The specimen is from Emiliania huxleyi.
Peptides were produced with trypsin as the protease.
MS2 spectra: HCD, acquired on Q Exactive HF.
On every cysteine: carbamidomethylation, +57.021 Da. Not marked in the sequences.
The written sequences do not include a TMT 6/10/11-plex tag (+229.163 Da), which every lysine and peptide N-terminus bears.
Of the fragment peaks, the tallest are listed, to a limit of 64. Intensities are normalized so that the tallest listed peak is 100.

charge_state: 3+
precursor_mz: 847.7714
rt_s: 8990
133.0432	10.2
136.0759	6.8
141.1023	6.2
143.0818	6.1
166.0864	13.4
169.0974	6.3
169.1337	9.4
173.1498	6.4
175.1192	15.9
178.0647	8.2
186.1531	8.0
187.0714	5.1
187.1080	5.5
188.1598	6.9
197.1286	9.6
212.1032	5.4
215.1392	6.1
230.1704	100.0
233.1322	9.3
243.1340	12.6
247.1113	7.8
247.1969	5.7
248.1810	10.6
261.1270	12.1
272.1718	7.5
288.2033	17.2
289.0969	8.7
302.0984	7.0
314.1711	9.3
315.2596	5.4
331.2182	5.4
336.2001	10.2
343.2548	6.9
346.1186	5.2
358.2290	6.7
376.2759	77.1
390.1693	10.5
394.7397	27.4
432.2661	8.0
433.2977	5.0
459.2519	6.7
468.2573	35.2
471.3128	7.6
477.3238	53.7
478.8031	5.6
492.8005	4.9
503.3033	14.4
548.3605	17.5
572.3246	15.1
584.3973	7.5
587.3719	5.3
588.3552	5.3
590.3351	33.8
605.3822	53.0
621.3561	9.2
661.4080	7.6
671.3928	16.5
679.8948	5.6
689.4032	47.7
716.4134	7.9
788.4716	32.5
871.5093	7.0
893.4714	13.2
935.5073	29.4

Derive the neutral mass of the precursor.
2540.292 Da [(m/z − 1.00728) × 3].

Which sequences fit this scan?
#1 TTASVVM[+15.9949]LEAADDVCQGATK - very high

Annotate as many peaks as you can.
376.2759 (y1), 477.3238 (y2), 548.3605 (y3), 605.3822 (y4), 893.4714 (y6), 331.2182 (b1), 432.2661 (b2), 503.3033 (b3), 590.3351 (b4), 689.4032 (b5), 788.4716 (b6), 935.5073 (b7), 587.3719 (y4-H2O), 588.3552 (y4-NH3), 716.4134 (y5-NH3), 572.3246 (b4-H2O), 671.3928 (b5-H2O), 871.5093 (b7-CH4SO), 661.4080 (a5), 143.0818 (int. AA), 169.0974 (int. SV-H2O), 187.0714 (int. AD), 187.1080 (int. SV), 215.1392 (int. LE-CO), 233.1322 (int. M[+15.9949]L-CO), 243.1340 (int. LE), 247.1113 (int. VM[+15.9949]), 261.1270 (int. M[+15.9949]L), 289.0969 (int. CQ), 302.0984 (int. ADD), 314.1711 (int. LEA), 346.1186 (int. CQG), 390.1693 (int. M[+15.9949]LE), 133.0432 (imm C(cam)), 230.1704 (cleaved tag)

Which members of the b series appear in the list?
b1, b2, b3, b4, b5, b6 and b7.

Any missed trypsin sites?
None.